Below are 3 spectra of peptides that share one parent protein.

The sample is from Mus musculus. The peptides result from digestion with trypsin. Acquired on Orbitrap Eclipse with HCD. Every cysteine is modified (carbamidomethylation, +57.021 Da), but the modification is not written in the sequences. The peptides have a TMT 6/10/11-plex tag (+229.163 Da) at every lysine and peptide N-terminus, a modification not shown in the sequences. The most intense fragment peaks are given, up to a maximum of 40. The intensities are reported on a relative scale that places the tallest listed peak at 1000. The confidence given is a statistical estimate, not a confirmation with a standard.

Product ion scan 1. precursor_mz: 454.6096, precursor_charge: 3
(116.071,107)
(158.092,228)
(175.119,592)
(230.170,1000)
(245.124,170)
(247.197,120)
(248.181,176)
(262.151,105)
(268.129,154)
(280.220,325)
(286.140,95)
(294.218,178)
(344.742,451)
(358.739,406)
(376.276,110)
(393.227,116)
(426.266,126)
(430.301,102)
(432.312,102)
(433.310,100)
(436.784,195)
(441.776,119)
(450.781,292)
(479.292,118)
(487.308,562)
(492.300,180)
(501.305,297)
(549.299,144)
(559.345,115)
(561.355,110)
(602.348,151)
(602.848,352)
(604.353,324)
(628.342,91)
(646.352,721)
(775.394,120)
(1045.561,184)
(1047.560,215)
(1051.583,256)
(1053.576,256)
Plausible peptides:
1. KEPSTVSR | 99%
Peak assignments: 175.119 y1; 262.151 y2; 549.299 y5; 646.352 y6; 775.394 y7; 294.218 b1(2+); 358.739 b2(2+); 450.781 b4(2+); 501.305 b5(2+); 158.092 y1-NH3; 245.124 y2-NH3; 628.342 y6-H2O; 441.776 b4-H2O(2+); 492.300 b5-H2O(2+); 268.129 int PST-H2O; 286.140 int PST; 230.170 tag ion

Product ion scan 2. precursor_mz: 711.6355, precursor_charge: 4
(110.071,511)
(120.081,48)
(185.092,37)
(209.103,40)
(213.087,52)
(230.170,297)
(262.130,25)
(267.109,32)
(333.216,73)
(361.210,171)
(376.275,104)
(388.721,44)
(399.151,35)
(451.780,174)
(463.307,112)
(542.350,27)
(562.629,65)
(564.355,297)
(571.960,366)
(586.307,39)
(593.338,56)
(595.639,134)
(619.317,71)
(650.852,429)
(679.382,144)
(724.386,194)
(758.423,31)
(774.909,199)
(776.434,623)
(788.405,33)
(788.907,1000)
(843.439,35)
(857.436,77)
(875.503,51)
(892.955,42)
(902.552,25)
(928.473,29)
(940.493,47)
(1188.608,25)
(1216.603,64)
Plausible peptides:
1. MPSKPGEDFEHAALVPDTSK | 99%
Peak assignments: 376.275 y1; 463.307 y2; 564.355 y3; 679.382 y4; 776.434 y5; 388.721 y5(2+); 875.503 y6; 361.210 b1; 902.552 b4; 451.780 b4(2+); 593.338 b7(2+); 650.852 b8(2+); 724.386 b9(2+); 788.907 b10(2+); 857.436 b11(2+); 571.960 b11(3+); 892.955 b12(2+); 595.639 b12(3+); 928.473 b13(2+); 619.317 b13(3+); 758.423 y5-H2O; 333.216 a1; 185.092 int PS; 209.103 int HA; 213.087 int PD; 267.109 int EH; 399.151 int PGED; 542.350 int PSK; 110.071 immonium H; 120.081 immonium F; 230.170 tag ion

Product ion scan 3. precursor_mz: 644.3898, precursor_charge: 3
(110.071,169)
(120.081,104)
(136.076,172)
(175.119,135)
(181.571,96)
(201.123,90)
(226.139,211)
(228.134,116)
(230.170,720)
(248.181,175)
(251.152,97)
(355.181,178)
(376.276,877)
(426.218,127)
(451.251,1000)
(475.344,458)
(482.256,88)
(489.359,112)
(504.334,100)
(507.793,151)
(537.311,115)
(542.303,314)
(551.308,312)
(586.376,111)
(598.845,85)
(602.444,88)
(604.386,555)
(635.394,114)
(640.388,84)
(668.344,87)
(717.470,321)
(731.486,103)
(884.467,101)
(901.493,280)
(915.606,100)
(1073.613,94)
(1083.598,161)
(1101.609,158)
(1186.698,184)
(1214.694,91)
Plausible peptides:
1. RDLATDLSLIEVK | 99%
Peak assignments: 376.276 y1; 475.344 y2; 604.386 y3; 717.470 y4; 251.152 b2(2+); 901.493 b6; 451.251 b6(2+); 507.793 b7(2+); 1101.609 b8; 551.308 b8(2+); 1214.694 b9; 586.376 y3-H2O; 884.467 b6-NH3; 1083.598 b8-H2O; 542.303 b8-H2O(2+); 598.845 b9-H2O(2+); 1073.613 a8; 1186.698 a9; 201.123 int LS; 230.170 tag ion

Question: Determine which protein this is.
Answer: Microtubule-associated protein 2 (Map2, P20357).